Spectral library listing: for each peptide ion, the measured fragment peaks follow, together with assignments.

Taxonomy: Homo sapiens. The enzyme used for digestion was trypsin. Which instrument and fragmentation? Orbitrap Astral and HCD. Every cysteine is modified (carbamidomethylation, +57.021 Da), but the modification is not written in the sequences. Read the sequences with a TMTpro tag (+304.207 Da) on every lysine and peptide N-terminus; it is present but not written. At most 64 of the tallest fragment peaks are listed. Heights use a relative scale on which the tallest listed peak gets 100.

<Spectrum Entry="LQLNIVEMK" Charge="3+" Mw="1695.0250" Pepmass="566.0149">
<MZ>927.119 899.561 886.567 885.751 872.129 858.570 810.471 806.459 788.443 778.462 773.483 772.483 765.073 745.485 728.458 711.403 707.387 693.395 689.379 679.390 659.439 620.357 582.359 581.358 546.356 518.361 493.325 451.318 443.787 435.327 429.788 420.240 418.297 417.293 390.302 388.289 387.244 372.731 364.735 356.193 339.164 336.185 330.222 307.712 305.212 296.196 273.681 259.683 233.181 230.170 230.113 229.118 228.133 212.102 201.123 200.139 197.128 195.654 195.075 185.165 183.112 167.081 120.081 110.072</MZ>
<i>5 2 26 3 4 3 32 3 3 3 100 5 2 7 3 45 20 13 15 3 45 4 59 3 82 3 4 60 27 6 3 3 48 4 6 6 7 3 6 3 2 3 11 7 5 3 13 2 4 7 3 8 14 9 6 8 3 4 4 4 5 8 4 3</i>
<ann>"" "" "b5" "" "" "a5" "y4" "" "" "" "b4" "" "" "a4" "" "y3" "" "y3-18" "" "" "b3" "" "y2" "" "b2" "a2" "" "y1" "" "" "" "" "b1" "" "a1" "" "" "" "" "QLN internal" "" "" "" "" "cleaved tag" "" "" "" "" "" "" "VE internal" "LN internal" "" "VE-28 internal" "LN-28 internal" "" "" "" "" "" "" "" ""</ann>
</Spectrum>
Est. probability: 99%

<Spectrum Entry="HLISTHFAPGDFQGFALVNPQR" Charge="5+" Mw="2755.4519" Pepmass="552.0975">
<MZ>953.484 947.477 929.467 917.462 906.971 889.841 877.808 856.517 846.434 828.420 823.216 814.434 809.429 804.980 797.459 759.399 741.396 740.896 726.426 708.385 702.379 613.340 606.345 604.982 595.302 590.347 570.826 556.827 546.443 540.292 539.314 534.640 521.615 514.272 497.293 497.247 494.601 494.264 488.288 483.294 456.230 451.320 448.233 442.276 419.756 404.285 400.229 396.212 392.244 383.202 330.213 318.123 305.213 294.692 283.145 276.134 270.107 238.157 226.118 210.087 175.119 136.075 120.081 110.071</MZ>
<i>5 7 8 3 11 4 3 3 5 8 3 10 5 4 11 11 22 21 18 15 12 17 23 6 47 6 12 6 4 6 29 3 3 19 9 8 9 8 4 6 5 8 12 3 4 4 14 3 7 4 4 3 4 3 4 6 4 3 3 4 10 28 100 8</i>
<ann>"" "" "" "" "b14^2+" "" "" "b5" "" "" "" "b12^2+" "" "" "y7" "" "b11^2+ iso1" "b11^2+" "y6" "" "" "y5" "b8^2+" "b14^3+" "" "" "b7^2+" "" "" "" "" "" "" "y4" "b6^2+" "y4-17" "b11^3+ iso1" "b11^3+" "b6-18^2+" "" "" "" "" "b1" "b5-18^2+" "" "y3" "" "" "y3-17" "" "" "cleaved tag" "" "" "FQ internal" "PGD internal" "" "PQ internal" "" "y1" "" "imm. F" "imm. H"</ann>
</Spectrum>
Est. probability: 99%

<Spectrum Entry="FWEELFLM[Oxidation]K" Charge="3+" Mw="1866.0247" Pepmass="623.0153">
<MZ>1130.507 1125.521 1092.578 1087.607 1040.535 901.994 897.445 896.456 879.159 867.747 859.102 854.984 852.495 852.344 837.891 835.440 795.515 784.414 782.323 776.974 776.493 767.397 756.424 727.933 722.871 713.440 702.444 678.401 677.899 664.396 647.440 638.358 632.322 599.355 598.352 591.828 591.320 579.298 556.365 534.353 531.365 528.272 506.327 452.281 451.318 440.216 402.259 359.721 356.221 345.723 342.201 316.131 305.213 299.679 267.683 234.168 230.168 212.145 204.142 183.112 180.101 159.091 136.076 120.080</MZ>
<i>19 17 12 12 38 44 70 64 33 27 54 13 14 28 69 40 13 22 12 15 15 15 14 12 12 16 17 70 28 16 24 34 14 26 17 21 13 15 19 15 15 18 16 39 55 12 15 25 56 18 13 13 14 27 18 25 22 13 16 13 39 17 27 100</i>
<ann>"" "" "" "" "" "" "" "b4" "" "" "" "" "" "" "" "" "" "" "" "" "" "b3" "" "" "" "" "" "" "" "" "y3-64" "b2" "" "" "y2" "" "" "" "" "y2-64" "" "" "" "b1" "y1" "" "" "" "y3^2+" "" "" "" "cleaved tag" "y2^2+" "" "" "" "" "" "" "" "imm. W" "" "imm. F"</ann>
</Spectrum>
Est. probability: 99%